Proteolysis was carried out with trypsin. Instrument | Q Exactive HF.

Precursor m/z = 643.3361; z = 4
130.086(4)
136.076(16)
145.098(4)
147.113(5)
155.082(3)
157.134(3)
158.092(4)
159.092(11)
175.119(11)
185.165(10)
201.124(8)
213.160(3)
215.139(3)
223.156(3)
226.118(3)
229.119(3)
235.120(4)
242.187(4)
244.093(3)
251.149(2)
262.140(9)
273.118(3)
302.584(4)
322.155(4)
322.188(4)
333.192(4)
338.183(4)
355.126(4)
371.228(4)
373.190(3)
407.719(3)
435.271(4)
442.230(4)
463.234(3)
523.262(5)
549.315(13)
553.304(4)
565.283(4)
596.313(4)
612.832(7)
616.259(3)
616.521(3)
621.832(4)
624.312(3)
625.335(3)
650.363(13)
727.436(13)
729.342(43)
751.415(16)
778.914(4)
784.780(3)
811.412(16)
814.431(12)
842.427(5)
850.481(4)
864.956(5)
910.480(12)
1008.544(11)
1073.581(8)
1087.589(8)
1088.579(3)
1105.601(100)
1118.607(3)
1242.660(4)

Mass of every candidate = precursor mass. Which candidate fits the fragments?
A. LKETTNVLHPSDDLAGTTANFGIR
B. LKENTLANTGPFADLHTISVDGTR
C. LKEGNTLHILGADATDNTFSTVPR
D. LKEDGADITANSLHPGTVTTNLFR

D; LKEDGADITANSLHPGTVTTNLFR. Counting the matched b and y ions gives 3 for A, 4 for B, 3 for C and 19 for D.

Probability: 0.99
Peak assignments: 155.082 int. PG | 158.092 y1-NH3 | 175.119 y1 | 201.124 int. SL | 215.139 int. IT | 223.156 int. LH-CO | 229.119 int. DI | 235.120 b4-NH3 2+ | 242.187 b2 | 244.093 int. DGA | 251.149 int. LH | 273.118 int. ANS | 322.188 y2 | 338.183 int. SLH | 371.228 b3 | 435.271 y3 | 463.234 b9-H2O 2+ | 549.315 y4 | 553.304 y10 2+ | 612.832 y11-H2O 2+ | 621.832 y11 2+ | 650.363 y5 | 729.342 b7 | 751.415 y6 | 778.914 y14 2+ | 814.431 y15 2+ | 842.427 b8 | 850.481 y7 | 864.956 y16 2+ | 1008.544 y9 | 1087.589 y10-H2O | 1088.579 y10-NH3 | 1105.601 y10 | 1242.660 y11